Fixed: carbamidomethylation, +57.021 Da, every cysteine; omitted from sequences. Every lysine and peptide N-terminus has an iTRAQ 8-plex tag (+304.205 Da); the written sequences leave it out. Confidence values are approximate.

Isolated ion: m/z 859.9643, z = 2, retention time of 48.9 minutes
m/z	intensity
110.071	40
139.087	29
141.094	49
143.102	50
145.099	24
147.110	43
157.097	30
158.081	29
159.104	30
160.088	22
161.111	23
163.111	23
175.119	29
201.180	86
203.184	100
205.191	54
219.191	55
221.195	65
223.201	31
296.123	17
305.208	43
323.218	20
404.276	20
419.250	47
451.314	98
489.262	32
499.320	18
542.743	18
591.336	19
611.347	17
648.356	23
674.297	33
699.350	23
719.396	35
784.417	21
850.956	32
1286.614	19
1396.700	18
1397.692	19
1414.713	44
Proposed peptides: no reliable match

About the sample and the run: Derived from Sus scrofa domesticus. Weaned piglets were fed a control diet (1.31% lysine), a lysine-deficient diet (0.83%), or a lysine-deficient diet followed by rescue with the control level, to test whether satellite cells and the mTORC1 pathway mediate lysine-driven muscle growth. Longissimus dorsi muscle from day 28 was analysed by 8-plex iTRAQ proteomics, with the three diet groups multiplexed in each run. Conditions of this sample: run type: fraction series; strain: Duroc x Landrace x Large White crossbred; material: longissimus dorsi skeletal muscle; multiplexed diets: control (1.31% lysine), lysine deficiency (0.83% lysine), lysine rescue, pooled reference; fraction: 10. Peptides were generated by digestion with trypsin. Recorded with HCD fragmentation (instrument: Orbitrap Fusion).